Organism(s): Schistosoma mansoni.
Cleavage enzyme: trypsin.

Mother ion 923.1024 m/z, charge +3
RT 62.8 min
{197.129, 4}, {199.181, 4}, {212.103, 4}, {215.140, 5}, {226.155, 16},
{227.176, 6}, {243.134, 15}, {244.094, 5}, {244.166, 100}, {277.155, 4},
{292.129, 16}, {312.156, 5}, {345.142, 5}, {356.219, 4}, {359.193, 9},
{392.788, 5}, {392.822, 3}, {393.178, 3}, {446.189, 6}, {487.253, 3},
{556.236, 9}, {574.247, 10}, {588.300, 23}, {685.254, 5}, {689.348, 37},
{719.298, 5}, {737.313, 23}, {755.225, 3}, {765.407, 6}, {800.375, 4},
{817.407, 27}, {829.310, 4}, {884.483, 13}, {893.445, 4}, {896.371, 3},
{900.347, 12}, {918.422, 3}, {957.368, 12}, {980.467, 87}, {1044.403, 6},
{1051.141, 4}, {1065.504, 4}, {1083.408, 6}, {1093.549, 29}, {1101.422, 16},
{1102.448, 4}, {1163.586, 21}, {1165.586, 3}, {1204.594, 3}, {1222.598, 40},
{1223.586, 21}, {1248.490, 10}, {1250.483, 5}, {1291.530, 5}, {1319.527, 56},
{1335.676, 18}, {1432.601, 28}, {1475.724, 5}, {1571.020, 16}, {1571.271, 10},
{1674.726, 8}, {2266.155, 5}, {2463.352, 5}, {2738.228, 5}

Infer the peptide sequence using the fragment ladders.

The neutral mass calculated from the precursor m/z 923.1024 and charge 3+ is 2766.285 Da.

Stepping through the y ions from the C-terminus, beginning from water plus a proton (19.018):
y2 244.166: +225.148 = a gap that may be K + P (this step gives no order)
y3 359.193: +115.027 = D
y4 487.253: +128.060 = Q
y5 588.300: +101.047 = T
y6 689.348: +101.048 = T
y7 817.407: +128.059 = Q
y8 980.467: +163.060 = Y
y9 1093.549: +113.082 = L/I
y10 1222.598: +129.049 = E
y11 1335.676: +113.078 = L/I
From the final y ion to the full peptide (MH+): 1431.62 = a stretch that the mass alone does not identify

b series (read from the N-terminus; start 1.007, a proton):
b 685.254: +684.247 = a stretch that the mass alone does not identify
b 829.310: +144.056 = a gap that may be G + S (this step gives no order)
b 900.347: +71.037 = A
b 957.368: +57.021 = G
b 1044.403: +87.035 = S
b 1101.422: +57.019 = G
b 1248.490: +147.068 = F
b 1319.527: +71.037 = A
b 1432.601: +113.074 = L/I
b 1674.726: +242.125 = a gap that may be E + L/I, or K + N (this step gives no order)

Partial sequence: [684.247][144.056]AGSGFALLELYQTTQD[225.148]. L stands for leucine or isoleucine, which have the same mass.

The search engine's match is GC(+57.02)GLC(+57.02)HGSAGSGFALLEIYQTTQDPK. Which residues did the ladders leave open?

684.247 Da is GC(+57.02)GLC(+57.02)H, whose residues add up to 684.247.
144.056 Da is GS, whose residues add up to 144.053.
225.148 Da is PK, whose residues add up to 225.148.
Peptide mass: 2766.274 Da (calculated).

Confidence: 99%
Fragment matches: 244.166 (y2) | 359.193 (y3) | 487.253 (y4) | 588.300 (y5) | 689.348 (y6) | 817.407 (y7) | 980.467 (y8) | 1093.549 (y9) | 1222.598 (y10) | 1335.676 (y11) | 685.254 (b6) | 829.310 (b8) | 900.347 (b9) | 957.368 (b10) | 1044.403 (b11) | 1101.422 (b12) | 1248.490 (b13) | 1319.527 (b14) | 1432.601 (b15) | 1674.726 (b17) | 226.155 (y2-H2O) | 800.375 (y7-NH3) | 1204.594 (y10-H2O) | 1083.408 (b12-H2O) | 1291.530 (a14) | 199.181 (LL-CO internal) | 215.140 (LE-CO internal) | 227.176 (LL internal) | 243.134 (LE internal) | 244.094 (QD internal) | 277.155 (IY internal) | 292.129 (YQ internal) | 345.142 (TQD internal) | 356.219 (LLE internal) | 393.178 (YQT internal) | 446.189 (TTQD internal)